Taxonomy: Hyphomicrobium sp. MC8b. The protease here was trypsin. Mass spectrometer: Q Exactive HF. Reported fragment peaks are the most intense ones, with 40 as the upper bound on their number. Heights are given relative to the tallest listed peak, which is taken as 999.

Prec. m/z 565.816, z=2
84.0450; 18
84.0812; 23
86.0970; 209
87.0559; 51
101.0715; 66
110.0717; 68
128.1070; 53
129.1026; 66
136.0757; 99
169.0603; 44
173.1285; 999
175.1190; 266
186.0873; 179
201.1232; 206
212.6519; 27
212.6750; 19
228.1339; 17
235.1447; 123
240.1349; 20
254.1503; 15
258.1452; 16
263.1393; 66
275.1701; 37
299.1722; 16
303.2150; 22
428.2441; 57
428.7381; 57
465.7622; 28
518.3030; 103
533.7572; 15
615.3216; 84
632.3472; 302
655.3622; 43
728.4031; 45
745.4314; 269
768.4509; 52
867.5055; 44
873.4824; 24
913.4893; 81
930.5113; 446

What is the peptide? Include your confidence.
SIGQINSQKR
Probability correct: 0.99

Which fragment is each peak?
a2	173.1285
y8	930.5113
y5	632.3472
y6	745.4314
y1	175.1190
imm. L/I	86.0970
b2	201.1232
GQ internal	186.0873
y4	518.3030
y5-NH3	615.3216
y8-NH3	913.4893
imm. Q	101.0715
y7-H2O²⁺	428.2441
y7-NH3²⁺	428.7381
imm. N	87.0559
y6-NH3	728.4031
y8²⁺	465.7622
y7	873.4824
imm. K-NH3	84.0812
y2	303.2150
b3-H2O	240.1349
imm. Q-NH3	84.0450
IN internal	228.1339
b3	258.1452
IGQ internal	299.1722